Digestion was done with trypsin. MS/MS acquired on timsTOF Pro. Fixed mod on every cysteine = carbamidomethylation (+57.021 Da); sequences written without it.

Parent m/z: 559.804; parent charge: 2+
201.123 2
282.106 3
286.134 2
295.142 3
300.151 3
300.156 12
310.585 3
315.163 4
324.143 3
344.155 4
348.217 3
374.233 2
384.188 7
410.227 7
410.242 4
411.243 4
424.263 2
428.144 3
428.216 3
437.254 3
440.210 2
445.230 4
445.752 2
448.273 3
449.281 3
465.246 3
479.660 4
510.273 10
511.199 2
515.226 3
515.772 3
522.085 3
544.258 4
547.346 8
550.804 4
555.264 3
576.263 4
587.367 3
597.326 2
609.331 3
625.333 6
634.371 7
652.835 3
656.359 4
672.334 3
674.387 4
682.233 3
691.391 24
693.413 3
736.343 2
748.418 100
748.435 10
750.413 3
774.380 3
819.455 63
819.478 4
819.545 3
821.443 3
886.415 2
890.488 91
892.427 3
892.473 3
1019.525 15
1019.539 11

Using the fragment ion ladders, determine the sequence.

Neutral mass 1117.593 Da (precursor m/z 559.804, 2+).

y series read C-terminus first; origin at water plus a proton (19.018):
y? 448.273: +429.255 = a gap that this step does not resolve
y? 547.346: +99.073 = V
y? 634.371: +87.025 = S
y? 691.391: +57.020 = G
y? 748.418: +57.027 = G
y? 819.455: +71.037 = A
y? 890.488: +71.033 = A
y? 1019.539: +129.051 = E
From the last y ion to the intact peptide (MH+): 99.06 = V

From the N-terminus, the b series, with one proton (1.007) as its origin:
b? 300.156: +299.149 = a gap, perhaps L/I + W
b? 428.216: +128.060 = a gap, perhaps Q, or A + G

Partial sequence: VEAAGGSV[gap 429.255].

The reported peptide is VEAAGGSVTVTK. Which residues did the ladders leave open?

429.255 = TVTK (calculated 429.259)
The peptide's calculated mass is 1117.598 Da.

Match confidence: 99%
Peaks accounted for: {"448.273": "y(4)", "547.346": "y(5)", "634.371": "y(6)", "691.391": "y(7)", "748.418": "y(8)", "819.455": "y(9)", "410.227": "y(9)++", "890.488": "y(10)", "445.752": "y(10)++", "1019.539": "y(11)", "510.273": "y(11)++", "300.156": "b(3)", "428.216": "b(5)", "201.123": "a(2)", "550.804": "parent-H2O++"}